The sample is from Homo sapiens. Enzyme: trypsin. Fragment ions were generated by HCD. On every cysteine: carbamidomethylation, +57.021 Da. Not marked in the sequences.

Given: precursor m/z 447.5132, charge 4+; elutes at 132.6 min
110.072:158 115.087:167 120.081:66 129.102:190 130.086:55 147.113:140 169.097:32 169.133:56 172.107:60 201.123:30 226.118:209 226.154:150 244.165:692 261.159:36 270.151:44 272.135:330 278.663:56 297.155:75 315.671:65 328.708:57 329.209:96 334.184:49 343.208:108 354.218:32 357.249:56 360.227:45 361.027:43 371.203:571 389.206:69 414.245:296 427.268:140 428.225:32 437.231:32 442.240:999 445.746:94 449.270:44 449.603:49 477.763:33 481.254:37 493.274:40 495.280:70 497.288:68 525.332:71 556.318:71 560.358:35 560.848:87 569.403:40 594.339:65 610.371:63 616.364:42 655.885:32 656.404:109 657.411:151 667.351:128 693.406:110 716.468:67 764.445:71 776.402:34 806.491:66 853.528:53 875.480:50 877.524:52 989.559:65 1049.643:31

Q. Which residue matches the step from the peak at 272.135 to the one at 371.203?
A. Here the gap is 99.068, a match for valine (V) with its residue mass of 99.068.

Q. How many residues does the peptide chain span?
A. Its length is 16 residues.

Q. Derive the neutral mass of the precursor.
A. Result 1786.024 Da; calc: (m/z − 1.00728) × 4.

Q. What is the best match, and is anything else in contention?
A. RDVAPQAPVHFLVIPK - confident, 99%

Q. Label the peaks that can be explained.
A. 442.240 (b4), 244.165 (y2), 371.203 (b3), 272.135 (b2), 414.245 (a4), 226.118 (internal PQ), 129.102 (y1-H2O), 110.072 (imm(H)), 226.154 (y2-H2O), 427.268 (y7++), 147.113 (y1), 667.351 (b6), 693.406 (internal PVHFLV), 343.208 (a3), 560.848 (y10++), 297.155 (internal APQ), 525.332 (y9++), 497.288 (internal VHFL), 716.468 (y6), 120.081 (imm(F)), 594.339 (internal PVHFL), 357.249 (y3), 130.086 (y1-NH3), 853.528 (y7), 449.603 (y12+++ M+1), 334.184 (internal PVH), 360.227 (internal FLV), 270.151 (b5++), 449.270 (y12+++), 616.364 (y11-NH3++), 493.274 (internal PQAPV), 569.403 (y5), 481.254 (internal PVHF), 261.159 (internal FL), 169.097 (internal AP), 1049.643 (y9)